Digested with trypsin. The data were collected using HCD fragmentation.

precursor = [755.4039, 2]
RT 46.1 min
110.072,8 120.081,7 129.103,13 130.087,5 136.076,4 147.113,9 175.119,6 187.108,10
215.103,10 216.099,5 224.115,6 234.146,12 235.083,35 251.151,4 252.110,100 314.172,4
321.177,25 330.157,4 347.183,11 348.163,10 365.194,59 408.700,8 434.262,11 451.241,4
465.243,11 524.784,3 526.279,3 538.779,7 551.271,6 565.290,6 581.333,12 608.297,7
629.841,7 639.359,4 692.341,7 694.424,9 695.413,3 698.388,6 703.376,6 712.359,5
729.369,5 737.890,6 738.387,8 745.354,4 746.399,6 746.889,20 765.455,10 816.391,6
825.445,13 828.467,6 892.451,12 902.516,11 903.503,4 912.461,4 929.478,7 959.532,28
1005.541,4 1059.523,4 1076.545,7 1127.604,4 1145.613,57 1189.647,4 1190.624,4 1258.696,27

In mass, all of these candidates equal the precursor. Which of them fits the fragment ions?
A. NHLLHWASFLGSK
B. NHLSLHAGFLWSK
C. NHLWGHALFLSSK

Final answer: C, NHLWGHALFLSSK. Matched b and y fragment ions: 8 for A, 8 for B and 22 for C.

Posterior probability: 99%
Marked peaks: 110.072 (imm H) | 120.081 (imm F) | 129.103 (y1-H2O) | 130.087 (y1-NH3) | 147.113 (y1) | 224.115 (a2) | 234.146 (y2) | 235.083 (b2-NH3) | 251.151 (int(HL)) | 252.110 (b2) | 321.177 (y3) | 347.183 (b3-H2O) | 365.194 (b3) | 408.700 (b7^2) | 434.262 (y4) | 465.243 (b8^2) | 538.779 (b9^2) | 551.271 (b4) | 581.333 (y5) | 608.297 (b5) | 698.388 (y12^2) | 745.354 (b6) | 746.399 (parent-H2O^2) | 746.889 (parent-NH3^2) | 765.455 (y7) | 816.391 (b7) | 902.516 (y8) | 929.478 (b8) | 959.532 (y9) | 1059.523 (b9-NH3) | 1076.545 (b9) | 1127.604 (y10-H2O) | 1145.613 (y10) | 1258.696 (y11)